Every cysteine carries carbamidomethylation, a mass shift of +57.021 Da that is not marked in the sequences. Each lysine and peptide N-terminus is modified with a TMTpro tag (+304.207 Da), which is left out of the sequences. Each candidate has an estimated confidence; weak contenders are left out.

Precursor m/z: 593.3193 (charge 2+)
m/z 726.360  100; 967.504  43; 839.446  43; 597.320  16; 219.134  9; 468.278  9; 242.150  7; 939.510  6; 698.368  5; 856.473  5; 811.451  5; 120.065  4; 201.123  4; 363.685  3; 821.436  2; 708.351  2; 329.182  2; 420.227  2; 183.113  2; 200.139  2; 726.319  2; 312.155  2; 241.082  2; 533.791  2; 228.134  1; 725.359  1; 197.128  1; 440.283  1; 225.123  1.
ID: YEELQVT
Probability correct: 99%
Elemental formula: C47[13C]7H85N9[15N]2O18; Theoretical neutral mass: 1184.6250 Da; Intensity explained: 92%; Cleavages seen: 6 of 6; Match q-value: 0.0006; Order not shown by the fragments: none
Peaks accounted for:
mz,ion
726.360,b3
967.504,b5
839.446,b4
597.320,b2
219.134,y2
468.278,b1
242.150,LQ internal
939.510,a5
698.368,a3
811.451,a4
120.065,y1
201.123,y2-H2O
821.436,b4-H2O
708.351,b3-H2O
329.182,y3-H2O
200.139,QV-CO internal
228.134,QV internal
440.283,a1

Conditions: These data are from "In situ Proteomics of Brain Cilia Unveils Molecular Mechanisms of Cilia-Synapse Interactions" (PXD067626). The sample was taken from Mus musculus. The sample: extract: streptavidin-enriched biotinylated proteins; fraction: fraction 1. Protein cleavage by trypsin. For these spectra the fragmentation method was HCD.